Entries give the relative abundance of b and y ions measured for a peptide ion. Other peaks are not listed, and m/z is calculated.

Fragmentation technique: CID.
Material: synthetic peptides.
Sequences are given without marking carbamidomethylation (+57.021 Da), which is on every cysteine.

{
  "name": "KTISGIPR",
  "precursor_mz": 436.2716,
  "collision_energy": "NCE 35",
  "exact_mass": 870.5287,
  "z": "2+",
  "peak_list": [[743.441, 1.00, "y7"], [642.393, 0.64, "y6"], [529.309, 0.44, "y5"], [442.277, 0.12, "y4"], [272.172, 0.08, "y2"], [230.150, 0.05, "b2"], [343.234, 0.05, "b3"], [600.372, 0.05, "b6"], [430.266, 0.03, "b4"], [321.700, 0.02, "y6^2"], [385.256, 0.02, "y3"], [175.119, 0.01, "y1"], [215.637, 0.01, "b4^2"], [487.287, 0.01, "b5"]]
}

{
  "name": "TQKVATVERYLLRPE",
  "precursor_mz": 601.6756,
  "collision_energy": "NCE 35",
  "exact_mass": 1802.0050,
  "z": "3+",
  "peak_list": [[787.457, 1.00, "y13^2"], [528.314, 0.67, "b5"], [723.409, 0.63, "y12^2"], [673.875, 0.51, "y11^2"], [828.483, 0.12, "b14^2"], [230.114, 0.09, "b2"], [457.277, 0.09, "b4"], [514.298, 0.09, "y4"], [638.356, 0.08, "y10^2"], [473.777, 0.05, "y7^2"], [779.957, 0.04, "b13^2"], [245.113, 0.03, "y2"], [358.208, 0.03, "b3"], [538.298, 0.03, "y8^2"], [588.822, 0.03, "b10^2"], [790.446, 0.03, "y6"], [857.473, 0.01, "b8"]]
}

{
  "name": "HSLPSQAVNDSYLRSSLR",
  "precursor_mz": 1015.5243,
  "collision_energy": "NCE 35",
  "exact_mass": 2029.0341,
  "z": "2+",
  "peak_list": [[981.548, 1.00, "y8"], [1049.501, 0.66, "b10"], [846.937, 0.29, "y15^2"], [903.479, 0.12, "y16^2"], [928.469, 0.12, "b17^2"], [894.516, 0.09, "y7"], [934.474, 0.09, "b9"], [462.267, 0.07, "y4"], [820.431, 0.06, "b8"], [946.995, 0.06, "y17^2"], [1412.680, 0.04, "b13"], [1855.930, 0.04, "b17"], [650.326, 0.03, "b6"], [721.363, 0.03, "b7"], [798.410, 0.03, "y14^2"], [1096.575, 0.03, "y9"], [1210.617, 0.03, "y10"], [1508.782, 0.03, "y13"], [338.182, 0.02, "b3"], [522.267, 0.02, "b5"], [655.347, 0.02, "y11^2"], [871.926, 0.02, "b16^2"], [1136.533, 0.02, "b11"], [1380.723, 0.02, "y12"], [1568.782, 0.02, "b14"], [1692.866, 0.02, "y15"], [375.235, 0.01, "y3"], [605.812, 0.01, "y10^2"], [828.410, 0.01, "b15^2"]]
}

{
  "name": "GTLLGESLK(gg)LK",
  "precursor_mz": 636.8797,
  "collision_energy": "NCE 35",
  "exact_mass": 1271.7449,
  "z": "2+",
  "peak_list": [[888.515, 1.00, "y7"], [702.451, 0.30, "y5"], [502.335, 0.26, "y3"], [557.845, 0.22, "y9^2"], [615.419, 0.22, "y4"], [831.493, 0.20, "y6"], [1001.599, 0.19, "y8"], [1126.647, 0.17, "b10"], [1013.563, 0.16, "b9"], [501.303, 0.15, "y8^2"], [272.160, 0.12, "b3"], [385.245, 0.12, "b4"], [260.197, 0.11, "y2"], [571.309, 0.08, "b6"], [608.369, 0.08, "y10^2"], [771.425, 0.06, "b8"], [442.266, 0.04, "b5"], [658.341, 0.04, "b7"], [444.761, 0.02, "y7^2"], [563.827, 0.01, "b10^2"], [1114.683, 0.01, "y9"]]
}

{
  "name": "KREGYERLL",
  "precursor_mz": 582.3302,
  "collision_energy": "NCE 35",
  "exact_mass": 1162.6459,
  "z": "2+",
  "peak_list": [[460.241, 1.00, "b7^2"], [879.457, 0.58, "y7"], [518.283, 0.51, "y8^2"], [763.373, 0.45, "b6"], [516.783, 0.41, "b8^2"], [750.414, 0.41, "y6"], [401.287, 0.36, "y3"], [285.203, 0.14, "b2"], [530.330, 0.12, "y4"], [414.246, 0.10, "b3"], [634.331, 0.07, "b5"], [693.393, 0.05, "y5"], [440.232, 0.04, "y7^2"], [245.186, 0.03, "y2"], [382.190, 0.03, "b6^2"], [471.267, 0.03, "b4"], [1032.558, 0.03, "b8"], [1035.558, 0.02, "y8"]]
}

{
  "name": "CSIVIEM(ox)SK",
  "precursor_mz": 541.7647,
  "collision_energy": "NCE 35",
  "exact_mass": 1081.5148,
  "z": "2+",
  "peak_list": [[722.375, 1.00, "y6"], [623.307, 0.77, "y5"], [510.223, 0.59, "y4"], [361.154, 0.44, "b3"], [835.459, 0.40, "y7"], [460.222, 0.30, "b4"], [248.070, 0.15, "b2"], [936.417, 0.11, "b8"], [381.180, 0.08, "y3"], [573.307, 0.08, "b5"], [361.691, 0.06, "y6^2"], [461.749, 0.05, "y8^2"], [234.145, 0.03, "y2"], [702.349, 0.03, "b6"], [418.233, 0.02, "y7^2"], [849.384, 0.02, "b7"], [922.491, 0.02, "y8"]]
}

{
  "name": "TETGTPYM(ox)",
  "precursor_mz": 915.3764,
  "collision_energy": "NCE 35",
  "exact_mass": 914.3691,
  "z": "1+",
  "peak_list": [[426.169, 1.00, "y3"], [685.286, 0.22, "y6"], [750.330, 0.07, "b7"], [329.117, 0.05, "y2"], [527.217, 0.04, "y4"], [584.238, 0.03, "y5"], [490.214, 0.02, "b5"]]
}

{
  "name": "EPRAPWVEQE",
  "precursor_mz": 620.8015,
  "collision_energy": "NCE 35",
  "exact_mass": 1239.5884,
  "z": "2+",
  "peak_list": [[405.162, 1.00, "y3"], [547.275, 0.92, "b9^2"], [504.230, 0.69, "y4"], [787.362, 0.65, "y6"], [836.441, 0.65, "b7"], [276.119, 0.62, "y2"], [965.484, 0.42, "b8"], [737.373, 0.23, "b6"], [556.280, 0.19, "y9^2"], [858.399, 0.19, "y7"], [454.241, 0.15, "b4"], [483.246, 0.15, "b8^2"], [369.190, 0.12, "b6^2"], [507.754, 0.12, "y8^2"], [690.309, 0.12, "y5"], [383.204, 0.08, "b3"], [551.294, 0.04, "b5"], [1093.542, 0.04, "b9"]]
}

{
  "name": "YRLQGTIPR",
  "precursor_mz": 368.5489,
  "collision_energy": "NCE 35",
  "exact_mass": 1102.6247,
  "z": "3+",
  "peak_list": [[272.172, 1.00, "y2"], [281.161, 0.47, "b4^2"], [543.325, 0.40, "y5"], [360.195, 0.33, "b6^2"], [385.256, 0.33, "y3"], [416.737, 0.27, "b7^2"], [392.737, 0.13, "y7^2"], [486.303, 0.13, "y4"], [136.589, 0.07, "y2^2"], [243.655, 0.07, "y4^2"], [320.172, 0.07, "b2"], [561.314, 0.07, "b4"]]
}

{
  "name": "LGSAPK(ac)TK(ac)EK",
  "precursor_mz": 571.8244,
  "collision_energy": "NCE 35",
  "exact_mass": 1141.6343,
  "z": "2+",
  "peak_list": [[814.467, 1.00, "y6"], [407.737, 0.53, "y6^2"], [443.256, 0.16, "y7^2"], [486.772, 0.14, "y8^2"], [329.182, 0.09, "b4"], [547.309, 0.09, "y4"], [885.504, 0.07, "y7"], [515.282, 0.06, "y9^2"], [258.145, 0.05, "b3"], [717.414, 0.04, "y5"], [446.261, 0.03, "y3"], [596.340, 0.03, "b6"], [972.536, 0.03, "y8"], [996.536, 0.03, "b9"], [1029.557, 0.03, "y9"], [171.113, 0.01, "b2"], [276.155, 0.01, "y2"], [697.388, 0.01, "b7"], [867.493, 0.01, "b8"]]
}

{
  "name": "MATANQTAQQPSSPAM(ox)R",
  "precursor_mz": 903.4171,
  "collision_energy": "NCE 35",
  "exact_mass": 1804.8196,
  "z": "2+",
  "peak_list": [[761.361, 1.00, "y7"], [1045.473, 0.43, "b10"], [490.244, 0.22, "y4"], [889.420, 0.20, "y8"], [1017.478, 0.14, "y9"], [1316.590, 0.14, "b13"], [1088.515, 0.11, "y10"], [1189.563, 0.11, "y11"], [577.276, 0.08, "y5"], [1317.622, 0.08, "y12"], [802.378, 0.05, "y15^2"], [917.415, 0.05, "b9"], [1229.558, 0.05, "b12"], [789.356, 0.04, "b8"], [664.308, 0.03, "y6"], [716.336, 0.03, "y13^2"], [718.319, 0.03, "b7"], [1431.665, 0.03, "y13"], [617.271, 0.02, "b6"], [751.854, 0.02, "y14^2"], [1631.715, 0.02, "b16"], [1484.680, 0.01, "b15"]]
}

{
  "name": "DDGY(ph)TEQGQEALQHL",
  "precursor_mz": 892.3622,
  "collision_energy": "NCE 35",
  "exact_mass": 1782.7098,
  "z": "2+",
  "peak_list": [[1253.612, 1.00, "y11"], [834.849, 0.70, "y14^2"], [581.341, 0.64, "y5"], [761.203, 0.64, "b6"], [710.383, 0.61, "y6"], [1203.384, 0.61, "b10"], [1023.522, 0.59, "y9"], [826.815, 0.57, "b14^2"], [777.335, 0.56, "y13^2"], [510.303, 0.54, "y4"], [531.112, 0.52, "b4"], [1152.564, 0.52, "y10"], [1387.505, 0.38, "b12"], [1274.421, 0.37, "b11"], [632.160, 0.26, "b5"], [838.442, 0.25, "y7"], [1074.341, 0.23, "b9"], [1515.563, 0.22, "b13"], [748.825, 0.19, "y12^2"], [946.283, 0.19, "b8"], [397.219, 0.17, "y3"], [269.161, 0.09, "y2"], [627.310, 0.08, "y11^2"], [448.235, 0.06, "y8^2"], [1553.663, 0.05, "y13"], [512.265, 0.02, "y9^2"], [895.463, 0.02, "y8"], [1496.642, 0.02, "y12"]]
}